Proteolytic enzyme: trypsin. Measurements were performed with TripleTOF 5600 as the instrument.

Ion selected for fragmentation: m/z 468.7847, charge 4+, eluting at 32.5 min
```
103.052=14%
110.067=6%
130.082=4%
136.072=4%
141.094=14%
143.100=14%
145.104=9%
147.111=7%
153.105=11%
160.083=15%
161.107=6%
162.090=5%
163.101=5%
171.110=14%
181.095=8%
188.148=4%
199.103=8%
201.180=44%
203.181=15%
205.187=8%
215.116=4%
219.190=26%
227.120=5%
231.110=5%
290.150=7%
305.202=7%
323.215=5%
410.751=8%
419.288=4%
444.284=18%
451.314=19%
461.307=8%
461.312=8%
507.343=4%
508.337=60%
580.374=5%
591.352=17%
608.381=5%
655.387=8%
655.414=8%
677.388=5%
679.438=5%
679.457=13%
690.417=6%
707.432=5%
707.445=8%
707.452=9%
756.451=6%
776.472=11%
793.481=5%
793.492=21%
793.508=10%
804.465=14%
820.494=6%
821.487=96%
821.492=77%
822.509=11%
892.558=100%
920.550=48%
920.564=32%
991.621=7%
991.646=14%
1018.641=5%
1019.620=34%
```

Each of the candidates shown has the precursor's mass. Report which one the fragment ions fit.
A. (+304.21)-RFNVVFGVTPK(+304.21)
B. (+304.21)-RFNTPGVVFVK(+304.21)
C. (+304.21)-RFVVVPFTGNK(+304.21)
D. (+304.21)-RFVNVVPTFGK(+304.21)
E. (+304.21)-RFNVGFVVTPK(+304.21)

(+304.21)-RFVNVVPTFGK(+304.21), choice D. Series b and y, matched ions: 5 for A, 3 for B, 4 for C, 10 for D and 4 for E.

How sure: secure
Assigned peaks: b4+ (821.492) | y2+ (508.337) | b6+ (1019.620) | b5+ (920.564) | a4+ (793.492) | y1+ (451.314) | b2-NH3+ (591.352) | b4-NH3+ (804.465) | a3+ (679.457) | b3+ (707.452) | b1+ (461.312) | y3+ (655.414) | b3-NH3+ (690.417) | y4+ (756.451) | b2+ (608.381)